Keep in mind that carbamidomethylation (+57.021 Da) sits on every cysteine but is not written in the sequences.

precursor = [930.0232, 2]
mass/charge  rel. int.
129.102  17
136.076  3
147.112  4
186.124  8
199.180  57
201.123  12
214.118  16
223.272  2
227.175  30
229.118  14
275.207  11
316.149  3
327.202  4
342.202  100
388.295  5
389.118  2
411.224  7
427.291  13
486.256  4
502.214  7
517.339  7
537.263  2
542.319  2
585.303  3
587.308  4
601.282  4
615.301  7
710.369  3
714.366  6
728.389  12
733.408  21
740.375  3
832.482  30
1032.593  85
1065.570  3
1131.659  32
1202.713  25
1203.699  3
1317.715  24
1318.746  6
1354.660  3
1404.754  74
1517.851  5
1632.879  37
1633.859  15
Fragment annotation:
- 147.112: y1 +K
- 275.207: y2 +K
- 388.295: y3 +L
- 517.339: y4 +E
- 733.408: y6 +SE
- 832.482: y7 +V
- 1032.593: y9 +TV
- 1131.659: y10 +V
- 1202.713: y11 +A
- 1317.715: y12 +D
- 1404.754: y13 +S
- 1517.851: y14 +L
- 1632.879: y15 +D
- 227.175: b2 +II
- 342.202: b3 +D
- 542.319: b5 +LS
- 728.389: b7 +DA
- 129.102: y1-H2O
- 710.369: b7-H2O
- 199.180: a2
- 201.123: int(LS)
- 229.118: int(ID)
- 316.149: int(DLS)
Ranked matches:
1. IIDLSDAVTVVSEELKK (prob. 0.99)
Mods: none
Calculated monoisotopic mass: 1858.0299 Da
Share of listed intensity explained: 83%
Bonds covered: 13 of 16
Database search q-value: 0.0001
Organism: Nitrososphaera viennensis
Precursor neutral mass: 1858.032 Da
Order not shown by the fragments: T9-V10, S12-E13

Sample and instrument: The sample was obtained from Nitrososphaera viennensis EN76. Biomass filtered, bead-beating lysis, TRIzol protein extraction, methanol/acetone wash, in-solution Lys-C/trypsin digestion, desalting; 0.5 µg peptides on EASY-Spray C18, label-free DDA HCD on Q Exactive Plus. Experimental condition: strain: EN76; material: cells; treatment: copper limitation (TETA chelator); time: 13 days; extract: TRIzol protein extract. Proteolysis: trypsin. MS/MS acquired on Q Exactive Plus. Fragments with a clear isotope pattern were recalculated as singly charged ions.